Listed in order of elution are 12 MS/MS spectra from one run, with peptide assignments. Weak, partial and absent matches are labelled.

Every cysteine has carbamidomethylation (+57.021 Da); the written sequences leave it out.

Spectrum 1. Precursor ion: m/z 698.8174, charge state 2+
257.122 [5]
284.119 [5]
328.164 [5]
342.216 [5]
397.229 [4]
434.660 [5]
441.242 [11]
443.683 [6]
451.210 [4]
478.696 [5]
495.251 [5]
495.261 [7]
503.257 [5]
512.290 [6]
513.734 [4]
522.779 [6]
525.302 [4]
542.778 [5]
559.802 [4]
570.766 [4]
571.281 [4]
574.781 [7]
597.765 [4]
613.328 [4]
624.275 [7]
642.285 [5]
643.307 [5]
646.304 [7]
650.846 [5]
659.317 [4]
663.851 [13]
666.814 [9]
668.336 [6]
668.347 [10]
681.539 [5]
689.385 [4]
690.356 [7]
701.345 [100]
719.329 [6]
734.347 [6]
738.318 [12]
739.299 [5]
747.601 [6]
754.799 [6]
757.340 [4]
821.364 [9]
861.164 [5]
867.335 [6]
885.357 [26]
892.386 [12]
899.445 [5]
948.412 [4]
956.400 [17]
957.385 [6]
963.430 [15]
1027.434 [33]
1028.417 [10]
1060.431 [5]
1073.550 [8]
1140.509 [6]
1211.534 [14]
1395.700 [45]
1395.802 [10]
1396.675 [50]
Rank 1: ANALAAM(+15.99)NNSM(+15.99)TR - confident, 99%
Assignments:
y9 1027.434
y7 885.357
y8 956.400
y9-CH4SO 963.430
y11 1211.534
y6 738.318
b5 441.242
prec-CH4SO 2+ 666.814
y5 624.275
b6 512.290
y7-H2O 867.335
y10 1140.509
b3 257.122
b7-NH3 642.285
y8 2+ 478.696
b6-NH3 495.251
y7-NH3 2+ 434.660
y11-NH3 2+ 597.765
y10 2+ 570.766
b7 659.317

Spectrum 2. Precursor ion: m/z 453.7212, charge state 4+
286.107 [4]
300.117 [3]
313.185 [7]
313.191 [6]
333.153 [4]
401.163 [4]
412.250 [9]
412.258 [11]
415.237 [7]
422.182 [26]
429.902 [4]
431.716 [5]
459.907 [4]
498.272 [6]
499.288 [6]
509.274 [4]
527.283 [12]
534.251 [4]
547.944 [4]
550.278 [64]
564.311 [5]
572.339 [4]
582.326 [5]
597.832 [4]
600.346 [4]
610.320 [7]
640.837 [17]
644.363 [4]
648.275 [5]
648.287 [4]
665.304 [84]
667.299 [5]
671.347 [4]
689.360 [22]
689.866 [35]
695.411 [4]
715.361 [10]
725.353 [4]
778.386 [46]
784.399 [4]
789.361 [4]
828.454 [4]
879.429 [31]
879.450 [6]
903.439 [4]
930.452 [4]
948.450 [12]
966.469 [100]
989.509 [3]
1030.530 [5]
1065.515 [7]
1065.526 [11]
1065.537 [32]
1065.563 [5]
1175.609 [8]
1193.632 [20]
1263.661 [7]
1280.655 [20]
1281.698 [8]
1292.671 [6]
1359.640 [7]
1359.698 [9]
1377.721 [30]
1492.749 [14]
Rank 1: MSTDPSKVSTIDKCSR - confident, 99%
Assignments:
y8 966.469
y5 665.304
y4 550.278
y6 778.386
y12 2+ M+1 689.866
y9 1065.537
y7 879.429
y12 1377.721
y3 422.182
y12 2+ 689.360
y11 1280.655
y10 1193.632
y11 2+ 640.837
y13 1492.749
y8-H2O 948.450
internal-PSKV 412.258
y12-H2O 1359.698
y10-H2O 1175.609
internal-PSK 313.185
internal-PSKVS 499.288
y5-NH3 648.275
y5 2+ 333.153
y12 3+ 459.907
internal-DPS 300.117

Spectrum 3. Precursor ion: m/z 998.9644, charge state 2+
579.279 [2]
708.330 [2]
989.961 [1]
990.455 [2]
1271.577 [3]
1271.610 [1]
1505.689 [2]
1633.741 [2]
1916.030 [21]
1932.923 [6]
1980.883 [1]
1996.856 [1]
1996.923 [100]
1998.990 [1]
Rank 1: SYIQSFPNQGHTM(+15.99)NASAK - tentative, 60%
Assignments:
prec 1996.923
y12 1271.577
b5 579.279
y14 1505.689
prec-NH3 2+ 990.455
b6-H2O 708.330
y15 1633.741
prec-H2O 2+ 989.961

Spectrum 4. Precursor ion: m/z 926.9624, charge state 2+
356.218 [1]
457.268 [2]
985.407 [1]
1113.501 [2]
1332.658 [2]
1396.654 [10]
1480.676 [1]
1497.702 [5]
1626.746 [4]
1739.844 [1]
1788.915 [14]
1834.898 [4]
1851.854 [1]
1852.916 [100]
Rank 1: LIETPSVKDEM(+15.99)NGTFR - fairly confident, 90%
Assignments:
prec 1852.916
y12 1396.654
y13 1497.702
y14 1626.746
b4 457.268
y12-CH4SO 1332.658
y9 1113.501
b3 356.218
y13-NH3 1480.676
y15 1739.844
y8 985.407

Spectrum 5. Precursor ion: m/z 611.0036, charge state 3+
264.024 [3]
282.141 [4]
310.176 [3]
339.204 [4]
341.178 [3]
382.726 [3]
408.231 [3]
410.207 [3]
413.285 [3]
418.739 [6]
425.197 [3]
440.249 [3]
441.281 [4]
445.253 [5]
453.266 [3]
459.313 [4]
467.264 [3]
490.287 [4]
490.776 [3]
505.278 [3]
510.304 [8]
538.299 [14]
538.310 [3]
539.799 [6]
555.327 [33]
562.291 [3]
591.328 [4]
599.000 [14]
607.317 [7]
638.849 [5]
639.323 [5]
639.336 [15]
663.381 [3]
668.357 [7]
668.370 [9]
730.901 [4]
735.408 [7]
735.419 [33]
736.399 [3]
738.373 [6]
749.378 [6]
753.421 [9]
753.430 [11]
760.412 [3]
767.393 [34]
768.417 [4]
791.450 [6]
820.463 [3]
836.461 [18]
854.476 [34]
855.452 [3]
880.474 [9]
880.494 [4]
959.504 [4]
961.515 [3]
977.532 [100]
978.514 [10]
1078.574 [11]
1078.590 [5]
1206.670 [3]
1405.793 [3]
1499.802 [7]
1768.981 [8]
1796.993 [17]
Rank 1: KVGGVNPTTPIQTIDYK - confident, 99%
Assignments:
y8 977.532
b9 854.476
y6 767.393
b8-H2O 735.419
b6 555.327
b9-H2O 836.461
y5 639.336
b6-NH3 538.299
y9 1078.574
b8 753.421
y7 880.474
internal-PIQTID 668.357
y9 2+ 539.799
y6-H2O 749.378
b9-H2O 2+ 418.739
y11 2+ 638.849
b5 441.281
y8-H2O 959.504
internal-PIQ 339.204
y2 310.176
b8-NH3 736.399
b10-H2O 2+ 467.264
y3 425.197
a5 413.285
internal-TPIQ 440.249

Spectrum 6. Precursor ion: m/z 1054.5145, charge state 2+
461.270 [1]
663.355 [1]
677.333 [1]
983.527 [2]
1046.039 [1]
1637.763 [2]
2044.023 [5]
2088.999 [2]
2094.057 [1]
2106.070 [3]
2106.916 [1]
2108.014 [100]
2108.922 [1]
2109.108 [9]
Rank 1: (-17.03)-QLVFSEM(+15.99)GAYATHNVSNIK - tentative, 60%
Assignments:
prec 2108.014
y9 983.527
y15 1637.763
y4 461.270

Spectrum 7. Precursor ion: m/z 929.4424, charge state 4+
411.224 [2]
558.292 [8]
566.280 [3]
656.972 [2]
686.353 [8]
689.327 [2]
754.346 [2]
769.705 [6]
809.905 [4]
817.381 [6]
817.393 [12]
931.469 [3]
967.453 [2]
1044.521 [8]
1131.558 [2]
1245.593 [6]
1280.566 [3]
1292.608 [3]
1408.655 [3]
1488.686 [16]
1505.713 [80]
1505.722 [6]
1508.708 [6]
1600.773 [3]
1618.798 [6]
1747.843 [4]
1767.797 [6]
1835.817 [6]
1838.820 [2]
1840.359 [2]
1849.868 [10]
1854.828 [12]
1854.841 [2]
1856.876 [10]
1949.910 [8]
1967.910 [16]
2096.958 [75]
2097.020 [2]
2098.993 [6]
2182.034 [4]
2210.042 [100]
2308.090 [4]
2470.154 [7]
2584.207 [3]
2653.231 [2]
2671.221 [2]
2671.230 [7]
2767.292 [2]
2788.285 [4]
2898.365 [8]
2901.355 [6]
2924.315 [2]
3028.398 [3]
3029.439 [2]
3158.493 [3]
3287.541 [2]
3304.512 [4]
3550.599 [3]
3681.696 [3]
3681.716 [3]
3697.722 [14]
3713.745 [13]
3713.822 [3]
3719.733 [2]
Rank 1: TIDNPNHSTYHLTSGESIELPYNSNLMQFTYK - fairly confident, 90%
Assignments:
b20 2210.042
y12 1505.713
b19 2096.958
b18 1967.910
y12-NH3 1488.686
b17 1854.828
y6 817.393
y4 558.292
b26 2898.365
y5 686.353
y8 1044.521
b18-H2O 1949.910
b22 2470.154
b24 2671.230
b21 3+ 769.705
y13 1618.798
b16 1767.797
y10 1245.593
b29 3304.512
y13 2+ 809.905
y14 1747.843
a20 2182.034
y11 1408.655
b11 1280.566
y13-H2O 1600.773
b31-H2O 3550.599
y9 2+ 566.280
b23 2+ 1292.608
b23 2584.207
b25-H2O 2767.292
y3 411.224
internal-PYNSNL 689.327
y9 1131.558
b24-H2O 2653.231

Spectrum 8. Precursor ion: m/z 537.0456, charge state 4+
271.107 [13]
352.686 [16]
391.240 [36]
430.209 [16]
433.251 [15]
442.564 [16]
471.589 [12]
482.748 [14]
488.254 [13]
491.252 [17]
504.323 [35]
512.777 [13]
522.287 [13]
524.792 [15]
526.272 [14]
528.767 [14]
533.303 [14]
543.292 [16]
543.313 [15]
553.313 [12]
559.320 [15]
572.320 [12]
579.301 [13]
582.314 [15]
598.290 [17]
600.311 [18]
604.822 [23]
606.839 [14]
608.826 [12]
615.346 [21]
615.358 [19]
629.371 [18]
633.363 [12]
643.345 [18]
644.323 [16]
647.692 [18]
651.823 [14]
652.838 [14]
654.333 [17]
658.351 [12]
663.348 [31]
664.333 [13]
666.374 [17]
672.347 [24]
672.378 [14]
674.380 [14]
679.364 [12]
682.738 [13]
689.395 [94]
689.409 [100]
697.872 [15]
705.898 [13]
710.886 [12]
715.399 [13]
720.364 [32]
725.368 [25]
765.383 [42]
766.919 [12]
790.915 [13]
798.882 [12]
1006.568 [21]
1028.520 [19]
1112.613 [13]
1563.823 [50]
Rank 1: VSDKTAYKIYSSIGQLIMK - fairly confident, 90%
Assignments:
y6 689.395
b7 765.383
y3 391.240
y4 504.323
b13-NH3 2+ 720.364
b12-H2O 2+ 663.348
b12 2+ 672.347
y16 3+ 615.346
b9 1006.568
y5-NH3 615.358
y6-NH3 672.378

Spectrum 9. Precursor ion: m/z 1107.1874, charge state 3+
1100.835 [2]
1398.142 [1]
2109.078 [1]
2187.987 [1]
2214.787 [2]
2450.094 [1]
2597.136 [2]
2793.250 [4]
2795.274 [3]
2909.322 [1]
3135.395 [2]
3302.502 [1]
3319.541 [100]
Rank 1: LAVENPVFDFGDAPDDYELNNQHNYVPAR - tentative, 60%
Assignments:
prec 3319.541
y24 2793.250
y22 2597.136
y27 3135.395
y21 2450.094
y19 2187.987

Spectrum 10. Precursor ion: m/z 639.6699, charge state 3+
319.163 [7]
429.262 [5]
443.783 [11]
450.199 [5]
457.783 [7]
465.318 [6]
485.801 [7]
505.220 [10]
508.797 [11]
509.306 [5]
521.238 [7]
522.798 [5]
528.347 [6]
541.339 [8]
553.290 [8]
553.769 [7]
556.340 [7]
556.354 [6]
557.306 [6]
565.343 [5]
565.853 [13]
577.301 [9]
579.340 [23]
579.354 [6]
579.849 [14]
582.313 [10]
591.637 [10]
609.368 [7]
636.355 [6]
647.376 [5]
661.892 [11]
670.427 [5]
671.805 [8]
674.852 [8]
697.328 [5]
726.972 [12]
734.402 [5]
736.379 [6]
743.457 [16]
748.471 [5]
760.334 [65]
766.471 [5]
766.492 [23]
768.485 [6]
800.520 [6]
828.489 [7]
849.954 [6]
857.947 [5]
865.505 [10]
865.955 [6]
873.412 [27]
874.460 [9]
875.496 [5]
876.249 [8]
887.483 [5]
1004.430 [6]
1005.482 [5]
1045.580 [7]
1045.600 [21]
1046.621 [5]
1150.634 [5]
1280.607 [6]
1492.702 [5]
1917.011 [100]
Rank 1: GIKKPIEFMIYFMDGK - fairly confident, 90%
Assignments:
y6 760.334
y7 873.412
b10 2+ 579.340
b7 766.492
y3 319.163
internal-IEFM 521.238
b12 2+ 734.402
b7-H2O 748.471
y4 450.199
b9 2+ 522.798
y11 2+ 697.328

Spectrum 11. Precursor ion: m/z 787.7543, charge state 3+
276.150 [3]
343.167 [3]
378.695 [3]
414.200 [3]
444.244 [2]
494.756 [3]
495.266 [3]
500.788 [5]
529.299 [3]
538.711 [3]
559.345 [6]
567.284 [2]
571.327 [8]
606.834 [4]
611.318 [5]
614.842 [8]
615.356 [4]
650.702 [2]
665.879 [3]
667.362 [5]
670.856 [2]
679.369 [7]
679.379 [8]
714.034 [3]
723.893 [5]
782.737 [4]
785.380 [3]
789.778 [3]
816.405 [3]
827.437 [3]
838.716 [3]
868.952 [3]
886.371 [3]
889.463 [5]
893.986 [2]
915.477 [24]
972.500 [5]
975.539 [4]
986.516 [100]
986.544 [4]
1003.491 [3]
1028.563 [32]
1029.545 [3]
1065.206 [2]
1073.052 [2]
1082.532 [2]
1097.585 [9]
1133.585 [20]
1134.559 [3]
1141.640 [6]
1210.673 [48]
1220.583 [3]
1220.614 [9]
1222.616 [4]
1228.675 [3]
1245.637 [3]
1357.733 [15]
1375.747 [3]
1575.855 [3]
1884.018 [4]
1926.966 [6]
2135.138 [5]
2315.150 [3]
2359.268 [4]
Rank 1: LAASEKSEVIISFPNSEGILEK - fairly confident, 90%
Assignments:
y9 986.516
b12-H2O 1210.673
b10 1028.563
b9 915.477
y10 1133.585
b13-H2O 1357.733
y11 1220.614
b11 2+ 571.327
b12 2+ 614.842
b13-H2O 2+ 679.369
y5 559.345
b11 1141.640
y8 889.463
y13 2+ 723.893
b13 1375.747
b8 816.405
b12 1228.675
internal-KSEV 444.244

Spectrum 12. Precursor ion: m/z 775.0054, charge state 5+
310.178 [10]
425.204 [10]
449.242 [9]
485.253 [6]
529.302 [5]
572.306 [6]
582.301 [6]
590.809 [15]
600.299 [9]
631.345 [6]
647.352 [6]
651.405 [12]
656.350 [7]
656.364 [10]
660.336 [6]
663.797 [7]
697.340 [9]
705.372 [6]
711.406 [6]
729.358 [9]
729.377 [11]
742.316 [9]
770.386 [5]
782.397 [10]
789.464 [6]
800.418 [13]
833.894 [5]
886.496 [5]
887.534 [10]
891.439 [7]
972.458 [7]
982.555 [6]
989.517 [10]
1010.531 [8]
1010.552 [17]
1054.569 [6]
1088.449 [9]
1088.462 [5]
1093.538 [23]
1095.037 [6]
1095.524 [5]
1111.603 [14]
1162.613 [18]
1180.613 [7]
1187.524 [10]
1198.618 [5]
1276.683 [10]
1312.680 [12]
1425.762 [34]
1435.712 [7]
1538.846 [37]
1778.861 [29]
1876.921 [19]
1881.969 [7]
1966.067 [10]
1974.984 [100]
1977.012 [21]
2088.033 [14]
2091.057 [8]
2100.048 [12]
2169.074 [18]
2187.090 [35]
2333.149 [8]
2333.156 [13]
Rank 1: LINDTKDPITSINLFPNPVIDILHVTNMTSEDYK - fairly confident, 90%
Assignments:
y17 1974.984
b14 1538.846
b13 1425.762
y15 1778.861
y19 2+ 1093.538
b18-NH3 1977.012
y19-NH3 2169.074
b9 1010.552
b11-H2O 2+ 590.809
b10 1111.603
b7 800.418
internal-PVIDIL 651.405
y3 425.204
b12 2+ 656.364
y10 1187.524
y2 310.178
b7-H2O 782.397
b8 2+ 449.242
y6 742.316
y19 3+ 729.358
y20 2333.149
b11-H2O 1180.613
a9 982.555
b12-H2O 2+ 647.352
y9 1088.462
b11 1198.618

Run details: Sample organism: Chryseobacterium nematophagum. enzyme=trypsin. For these measurements the instrument was timsTOF HT.